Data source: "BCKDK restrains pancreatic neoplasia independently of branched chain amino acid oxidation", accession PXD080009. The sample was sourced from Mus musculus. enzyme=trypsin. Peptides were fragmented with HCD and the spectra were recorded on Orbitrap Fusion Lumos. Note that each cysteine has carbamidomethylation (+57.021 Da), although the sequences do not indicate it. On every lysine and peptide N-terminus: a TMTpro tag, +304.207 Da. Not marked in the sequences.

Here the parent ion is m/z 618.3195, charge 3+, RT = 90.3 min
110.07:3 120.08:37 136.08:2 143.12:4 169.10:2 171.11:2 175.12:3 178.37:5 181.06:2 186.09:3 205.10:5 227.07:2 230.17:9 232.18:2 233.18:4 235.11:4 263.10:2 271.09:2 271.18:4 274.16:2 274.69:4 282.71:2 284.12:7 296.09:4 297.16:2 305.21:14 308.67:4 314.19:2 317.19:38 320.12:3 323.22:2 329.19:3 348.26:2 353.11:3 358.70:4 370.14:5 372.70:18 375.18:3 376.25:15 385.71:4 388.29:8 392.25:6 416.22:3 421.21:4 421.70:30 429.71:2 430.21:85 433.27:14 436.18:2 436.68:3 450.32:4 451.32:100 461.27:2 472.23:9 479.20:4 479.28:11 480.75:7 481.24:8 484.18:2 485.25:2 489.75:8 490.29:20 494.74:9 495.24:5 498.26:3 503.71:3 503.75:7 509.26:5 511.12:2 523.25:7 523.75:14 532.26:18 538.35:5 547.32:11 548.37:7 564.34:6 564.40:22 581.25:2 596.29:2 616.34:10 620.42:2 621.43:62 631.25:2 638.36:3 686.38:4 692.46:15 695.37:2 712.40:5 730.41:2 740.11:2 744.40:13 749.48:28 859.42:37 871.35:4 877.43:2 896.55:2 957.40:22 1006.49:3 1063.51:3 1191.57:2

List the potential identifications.
AGGGS(ph)QDFGAGLK, firm, 99%

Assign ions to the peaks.
451.32: y1, 564.40: y2, 282.71: y2(2+), 621.43: y3, 692.46: y4, 749.48: y5, 896.55: y6, 376.25: b1, 433.27: b2, 490.29: b3, 547.32: b4, 957.40: b7, 616.34: b5-98, 744.40: b6-98, 859.42: b7-98, 1006.49: b8-98, 1063.51: b9-98, 1191.57: b11-98, 348.26: a1, 143.12: int. GL-28, 171.11: int. GL, 186.09: int. GAG, 205.10: int. FG, 235.11: int. DF-28, 263.10: int. DF, 320.12: int. DFG, 120.08: imm F, 305.21: cleaved tag

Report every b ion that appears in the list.
b1, b2, b3, b4 and b7.

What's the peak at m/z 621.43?
m/z 621.43 is labelled y3, which refers to the last 3 residues (GLK), charge 1+.

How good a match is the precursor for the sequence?
Referenced to the computed m/z of 618.3199, the error is -0.6 ppm.

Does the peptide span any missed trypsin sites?
Missed cleavages: none.